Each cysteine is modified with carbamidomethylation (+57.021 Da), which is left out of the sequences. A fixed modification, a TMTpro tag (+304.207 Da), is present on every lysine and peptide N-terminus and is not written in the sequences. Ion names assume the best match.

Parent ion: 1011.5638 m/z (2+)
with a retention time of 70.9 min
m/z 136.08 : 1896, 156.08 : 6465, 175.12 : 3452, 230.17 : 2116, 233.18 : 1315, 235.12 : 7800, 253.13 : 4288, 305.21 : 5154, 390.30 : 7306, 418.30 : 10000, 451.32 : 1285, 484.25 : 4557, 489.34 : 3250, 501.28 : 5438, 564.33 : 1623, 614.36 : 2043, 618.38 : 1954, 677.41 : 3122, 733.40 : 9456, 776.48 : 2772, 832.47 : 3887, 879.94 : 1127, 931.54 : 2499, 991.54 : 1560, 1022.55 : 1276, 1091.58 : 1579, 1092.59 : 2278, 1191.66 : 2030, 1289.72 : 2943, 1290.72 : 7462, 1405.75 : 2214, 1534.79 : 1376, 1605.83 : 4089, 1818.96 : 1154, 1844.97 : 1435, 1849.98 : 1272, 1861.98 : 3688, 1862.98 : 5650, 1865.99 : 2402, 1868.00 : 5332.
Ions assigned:
175.12 y1
501.28 y4
614.36 y5
1091.58 y9
1289.72 y11
418.30 b1
489.34 b2
618.38 b3
733.40 b4
832.47 b5
931.54 b6
484.25 y4-NH3
390.30 a1
305.21 whole tag
Sequences that fit:
* LAEDVVTFQTLPTQR [0.99]
Mods: only the fixed ones
Elemental formula: C84[13C]7H149N21[15N]2O28
Monoisotopic mass: 2021.1118 Da
Error: +0.6 ppm

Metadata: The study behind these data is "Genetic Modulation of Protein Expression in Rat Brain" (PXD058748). The sample was obtained from Rattus norvegicus. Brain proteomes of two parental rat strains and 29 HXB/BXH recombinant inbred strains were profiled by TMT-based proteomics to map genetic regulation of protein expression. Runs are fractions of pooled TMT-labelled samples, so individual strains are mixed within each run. Sample conditions: material: whole brain. Digestion: trypsin. Fragment spectra were generated by HCD and measured on Orbitrap Fusion.